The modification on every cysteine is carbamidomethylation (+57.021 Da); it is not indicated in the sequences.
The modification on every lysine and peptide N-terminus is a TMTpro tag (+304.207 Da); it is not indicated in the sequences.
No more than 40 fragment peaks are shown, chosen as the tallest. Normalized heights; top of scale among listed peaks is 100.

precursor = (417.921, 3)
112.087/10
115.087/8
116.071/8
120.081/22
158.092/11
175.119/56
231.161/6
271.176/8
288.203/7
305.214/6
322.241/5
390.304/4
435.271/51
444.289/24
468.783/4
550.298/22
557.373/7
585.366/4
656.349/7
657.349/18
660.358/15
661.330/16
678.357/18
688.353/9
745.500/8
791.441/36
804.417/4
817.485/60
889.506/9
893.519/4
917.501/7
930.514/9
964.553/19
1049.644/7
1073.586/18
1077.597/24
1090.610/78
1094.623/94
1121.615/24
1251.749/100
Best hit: RLQDFLR, probable, 90%; alternatively RIQDFLR, unlikely, 5%
The I/L forms fit the peaks equally well.
PTMs: only the fixed ones | Formula: C50[13C]7H95N15[15N]2O14 | Calculated mass: 1250.7420 Da | Cleavages seen: 6 of 6 | Order not shown by the fragments: none
Fragment annotation, assuming the first: prec (1251.749); b4 (817.485); y1 (175.119); y3 (435.271); y6 (791.441); imm. F (120.081); y4 (550.298); b5 (964.553); y5 (678.357); y5-NH3 (661.330); y1-NH3 (158.092); imm. R-NH3 (112.087); y2-NH3 (271.176); b2-NH3 (557.373); y2 (288.203); cleaved tag (305.214); b1²⁺ (231.161)

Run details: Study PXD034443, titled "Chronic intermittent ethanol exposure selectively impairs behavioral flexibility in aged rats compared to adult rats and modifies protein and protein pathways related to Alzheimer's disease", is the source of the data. The sample material stems from Rattus norvegicus. Sample conditions: material: hippocampus; time: aged (70 weeks old at start); tmt mix: ethanol gavage and water gavage rats; fraction: 13. The digestion used trypsin. Source instrument: Q Exactive HF.